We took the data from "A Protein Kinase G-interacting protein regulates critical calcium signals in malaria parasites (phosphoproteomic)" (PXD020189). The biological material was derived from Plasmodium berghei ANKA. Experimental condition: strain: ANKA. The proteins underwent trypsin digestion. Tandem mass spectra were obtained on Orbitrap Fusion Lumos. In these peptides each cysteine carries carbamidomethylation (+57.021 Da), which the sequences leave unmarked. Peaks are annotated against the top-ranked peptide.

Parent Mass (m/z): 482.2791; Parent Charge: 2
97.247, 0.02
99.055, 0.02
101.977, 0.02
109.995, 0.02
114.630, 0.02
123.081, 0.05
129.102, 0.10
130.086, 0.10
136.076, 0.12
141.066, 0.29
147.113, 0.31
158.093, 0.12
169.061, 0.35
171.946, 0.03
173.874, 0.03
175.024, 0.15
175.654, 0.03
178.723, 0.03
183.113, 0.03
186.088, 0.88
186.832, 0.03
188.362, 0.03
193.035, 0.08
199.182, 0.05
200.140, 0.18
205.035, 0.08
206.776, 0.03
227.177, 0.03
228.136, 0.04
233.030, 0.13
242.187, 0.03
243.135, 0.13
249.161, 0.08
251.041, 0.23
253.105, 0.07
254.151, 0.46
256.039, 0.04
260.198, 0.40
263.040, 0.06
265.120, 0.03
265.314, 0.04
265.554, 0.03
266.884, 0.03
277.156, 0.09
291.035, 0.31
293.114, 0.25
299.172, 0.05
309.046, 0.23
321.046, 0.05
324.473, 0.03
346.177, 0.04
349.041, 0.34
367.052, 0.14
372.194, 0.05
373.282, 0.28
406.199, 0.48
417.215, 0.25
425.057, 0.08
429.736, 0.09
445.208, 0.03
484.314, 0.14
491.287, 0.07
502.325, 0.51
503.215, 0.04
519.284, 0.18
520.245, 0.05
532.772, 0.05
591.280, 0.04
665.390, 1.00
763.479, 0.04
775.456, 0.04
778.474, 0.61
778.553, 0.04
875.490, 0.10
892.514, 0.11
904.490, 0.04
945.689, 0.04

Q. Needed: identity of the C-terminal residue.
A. Lysine (K)

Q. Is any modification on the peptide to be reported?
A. No modifications to list.

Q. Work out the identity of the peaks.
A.
- y5, 665.390
- b2, 186.088
- y6, 778.474
- y4, 502.325
- IYE internal, 406.199
- y2, 260.198
- b2-NH3, 169.061
- y1, 147.113
- y3, 373.282
- YE internal, 293.114
- IYEL internal, 519.284
- NI-CO internal, 200.140
- y4-H2O, 484.314
- EL internal, 243.135
- immonium Y, 136.076
- a2, 158.093
- y7, 892.514
- y1-H2O, 129.102
- y1-NH3, 130.086
- y7-NH3, 875.490
- IY internal, 277.156
- IY-CO internal, 249.161
- b3, 299.172
- NIYE internal, 520.245
- LL-CO internal, 199.182
- b5, 591.280
- NI internal, 228.136
- y2-H2O, 242.187
- b4-NH3, 445.208
- LL internal, 227.177
- YE-CO internal, 265.120

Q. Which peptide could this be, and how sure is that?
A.
- ANIYELLK (confidence 0.99)

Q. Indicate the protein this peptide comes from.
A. Alpha/beta hydrolase (PBANKA_1322000, A0A509APL2), residues 986 to 993.

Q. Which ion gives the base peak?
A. At m/z 665.390 the ion is y5, which denotes the last 5 residues (YELLK), charge 1+.

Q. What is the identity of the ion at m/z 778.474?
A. The identity of the m/z 778.474 peak is y6: the last 6 residues (IYELLK), charge 1+.